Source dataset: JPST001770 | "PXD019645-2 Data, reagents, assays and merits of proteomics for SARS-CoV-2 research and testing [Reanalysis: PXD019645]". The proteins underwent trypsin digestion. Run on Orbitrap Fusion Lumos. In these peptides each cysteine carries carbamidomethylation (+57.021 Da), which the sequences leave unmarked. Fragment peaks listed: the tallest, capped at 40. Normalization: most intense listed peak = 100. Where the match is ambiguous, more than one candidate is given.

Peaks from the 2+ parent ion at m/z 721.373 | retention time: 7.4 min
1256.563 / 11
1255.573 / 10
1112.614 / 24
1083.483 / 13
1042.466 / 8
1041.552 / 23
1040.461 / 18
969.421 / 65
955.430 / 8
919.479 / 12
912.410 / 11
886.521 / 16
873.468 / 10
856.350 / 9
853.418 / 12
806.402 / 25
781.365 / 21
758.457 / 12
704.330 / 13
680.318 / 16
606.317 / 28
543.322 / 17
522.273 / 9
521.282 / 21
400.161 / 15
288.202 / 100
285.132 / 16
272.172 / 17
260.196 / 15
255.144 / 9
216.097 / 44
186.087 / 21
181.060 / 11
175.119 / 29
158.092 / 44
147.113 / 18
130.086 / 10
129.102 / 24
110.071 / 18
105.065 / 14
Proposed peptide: SQNPEHYVQVLK
Estimated probability: 99%
Mods: none
Elemental formula: C64H100N18O20
Calculated monoisotopic mass: 1440.7361 Da
Explained intensity: 24%
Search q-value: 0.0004
Precursor neutral mass: 1440.731 Da
Stretches of unproven order: S1-Q2, P4-E5, H6-Y7
Fragment assignments:
110.071  immonium H
129.102  y1-H2O
130.086  y1-NH3
147.113  y1
216.097  b2
260.196  y2
856.350  b7
886.521  y7
955.430  b8
1083.483  b9
1112.614  y9